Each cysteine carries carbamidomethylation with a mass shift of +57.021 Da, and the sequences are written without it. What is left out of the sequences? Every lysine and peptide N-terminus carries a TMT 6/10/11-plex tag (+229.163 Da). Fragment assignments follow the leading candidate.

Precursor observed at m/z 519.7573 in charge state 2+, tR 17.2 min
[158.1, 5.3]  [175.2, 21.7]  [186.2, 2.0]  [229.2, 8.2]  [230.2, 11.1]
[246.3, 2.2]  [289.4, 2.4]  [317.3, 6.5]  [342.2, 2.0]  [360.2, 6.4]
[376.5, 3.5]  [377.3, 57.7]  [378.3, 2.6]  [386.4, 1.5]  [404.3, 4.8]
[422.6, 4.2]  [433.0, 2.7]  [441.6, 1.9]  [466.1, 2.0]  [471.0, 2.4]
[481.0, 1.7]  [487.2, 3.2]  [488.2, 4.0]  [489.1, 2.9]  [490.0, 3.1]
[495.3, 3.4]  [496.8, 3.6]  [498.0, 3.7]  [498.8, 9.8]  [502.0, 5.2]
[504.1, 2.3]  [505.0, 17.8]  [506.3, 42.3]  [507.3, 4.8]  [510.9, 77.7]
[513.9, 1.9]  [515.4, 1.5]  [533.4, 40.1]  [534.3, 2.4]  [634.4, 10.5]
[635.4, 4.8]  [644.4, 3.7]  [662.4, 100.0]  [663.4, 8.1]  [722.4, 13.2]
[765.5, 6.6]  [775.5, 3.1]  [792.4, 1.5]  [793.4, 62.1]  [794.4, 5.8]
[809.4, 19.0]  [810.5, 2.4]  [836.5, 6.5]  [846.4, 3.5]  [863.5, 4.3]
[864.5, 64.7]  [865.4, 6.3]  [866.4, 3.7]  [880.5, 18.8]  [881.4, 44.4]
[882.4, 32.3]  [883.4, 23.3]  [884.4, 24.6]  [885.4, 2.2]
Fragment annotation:
662.4  b4
510.9  prec-H2O 2+
864.5  b6
793.4  b5
377.3  y3
506.3  y4
533.4  b3
175.2  y1
722.4  y6
634.4  a4
229.2  y2-NH3
663.4  b4 M+1
765.5  a5
317.3  b1
836.5  a6
360.2  y3-NH3
865.4  b6 M+1
794.4  b5 M+1
158.1  y1-NH3
404.3  b2
507.3  y4 M+1
644.4  b4-H2O
846.4  b6-H2O
775.5  b5-H2O
378.3  y3 M+1
289.4  a1
534.3  b3 M+1
246.3  y2
386.4  b2-H2O
515.4  b3-H2O
Hits:
* SSEEMAR [very strong, 99%]
Molecular formula: C38[13C]4H72N11[15N]O16S
Theoretical neutral mass: 1037.5014 Da
Error: -1.3 ppm
Bond coverage: 6 of 6
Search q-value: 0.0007
Protein match: Translation initiation factor eIF2B subunit beta (EIF2B2, P49770)
Measured neutral mass: 1037.500 Da

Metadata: The analysed material came from Homo sapiens. Digestion protease: trypsin. Fragmentation was carried out by CID, with Orbitrap Fusion Lumos as the instrument. Fragments were measured at unit resolution, so match them within 0.5 m/z.